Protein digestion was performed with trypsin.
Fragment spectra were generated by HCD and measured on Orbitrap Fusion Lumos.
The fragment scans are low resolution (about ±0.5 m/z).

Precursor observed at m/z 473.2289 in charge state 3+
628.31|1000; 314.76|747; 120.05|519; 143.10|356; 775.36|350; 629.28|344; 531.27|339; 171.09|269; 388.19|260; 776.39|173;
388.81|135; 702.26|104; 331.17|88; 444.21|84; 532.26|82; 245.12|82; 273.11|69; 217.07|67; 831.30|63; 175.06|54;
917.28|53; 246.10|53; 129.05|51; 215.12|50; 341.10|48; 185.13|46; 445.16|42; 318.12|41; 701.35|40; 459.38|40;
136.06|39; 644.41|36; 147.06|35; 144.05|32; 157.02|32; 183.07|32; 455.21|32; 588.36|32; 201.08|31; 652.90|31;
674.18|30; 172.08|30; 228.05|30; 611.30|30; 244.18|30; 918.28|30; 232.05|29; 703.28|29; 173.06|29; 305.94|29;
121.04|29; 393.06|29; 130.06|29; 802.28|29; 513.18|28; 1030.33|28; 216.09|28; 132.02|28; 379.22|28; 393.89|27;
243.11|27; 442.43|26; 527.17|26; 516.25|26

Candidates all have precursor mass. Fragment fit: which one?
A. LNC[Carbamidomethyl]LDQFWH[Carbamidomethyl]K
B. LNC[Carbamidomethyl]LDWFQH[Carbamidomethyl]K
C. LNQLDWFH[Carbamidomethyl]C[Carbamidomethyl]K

Option A.

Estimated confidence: 90%
Ion assignments: 120.05 imm F | 129.05 y1-H2O | 147.06 y1 | 171.09 y2²⁺ | 228.05 b2 | 341.10 y2 | 388.19 b3 | 459.38 y6²⁺ | 527.17 y3 | 652.90 y9²⁺ | 674.18 y4 | 802.28 y5 | 917.28 y6 | 918.28 y6 M+1 | 1030.33 y7